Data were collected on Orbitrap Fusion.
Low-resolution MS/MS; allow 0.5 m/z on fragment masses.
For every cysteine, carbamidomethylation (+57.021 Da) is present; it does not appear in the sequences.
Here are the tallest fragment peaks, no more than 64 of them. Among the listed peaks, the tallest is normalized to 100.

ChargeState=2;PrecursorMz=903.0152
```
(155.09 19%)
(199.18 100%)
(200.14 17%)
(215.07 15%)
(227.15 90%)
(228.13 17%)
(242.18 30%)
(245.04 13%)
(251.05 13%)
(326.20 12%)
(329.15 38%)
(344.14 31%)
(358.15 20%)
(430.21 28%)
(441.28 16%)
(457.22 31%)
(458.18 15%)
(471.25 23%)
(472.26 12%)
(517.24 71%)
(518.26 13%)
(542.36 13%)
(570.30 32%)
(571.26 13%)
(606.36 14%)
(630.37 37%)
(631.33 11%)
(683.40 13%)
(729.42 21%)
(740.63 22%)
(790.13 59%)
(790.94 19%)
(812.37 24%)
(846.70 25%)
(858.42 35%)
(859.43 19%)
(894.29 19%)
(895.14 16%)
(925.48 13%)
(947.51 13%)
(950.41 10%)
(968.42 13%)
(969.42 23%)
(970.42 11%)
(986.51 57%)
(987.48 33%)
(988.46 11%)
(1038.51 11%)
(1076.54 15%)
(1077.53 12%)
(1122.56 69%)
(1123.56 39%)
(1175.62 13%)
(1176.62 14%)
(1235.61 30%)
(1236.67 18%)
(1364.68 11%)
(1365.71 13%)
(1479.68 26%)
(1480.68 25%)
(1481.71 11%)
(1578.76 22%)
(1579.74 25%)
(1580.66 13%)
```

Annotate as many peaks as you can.
y1 (155.09) | a2 (199.18) | b2 (227.15) | y2 (242.18) | b3 (326.20) | y3 (329.15) | y4 (430.21) | b4 (441.28) | y5 (517.24) | y5 M+1 (518.26) | a5 (542.36) | b5 (570.30) | b5 M+1 (571.26) | y6 (630.37) | y6 M+1 (631.33) | b6 (683.40) | y7 (729.42) | y13²⁺ (740.63) | y14²⁺ (790.13) | y15²⁺ (846.70) | y8 (858.42) | y8 M+1 (859.43) | precursor-H2O²⁺ (894.29) | b8 (947.51) | y9 (986.51) | y9 M+1 (987.48) | b9 (1076.54) | b9 M+1 (1077.53) | y10 (1122.56) | y10 M+1 (1123.56) | b10 (1175.62) | y11 (1235.61) | y11 M+1 (1236.67) | y12 (1364.68) | y13 (1479.68) | y13 M+1 (1480.68) | y14 (1578.76) | y14 M+1 (1579.74)

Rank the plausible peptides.
IIVDELK[+8.0142]QEVISTSSK[+8.0142] 99%

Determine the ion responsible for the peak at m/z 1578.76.
m/z: 1578.76 | Ion: y14 | Description: the last 14 residues (VDELKQEVISTSSK), charge 1+

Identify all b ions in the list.
b2, b3, b4, b5, b6, b8, b9 and b10.

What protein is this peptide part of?
Small ribosomal subunit protein RACK1 (RACK1, P63244), residues 265 to 280.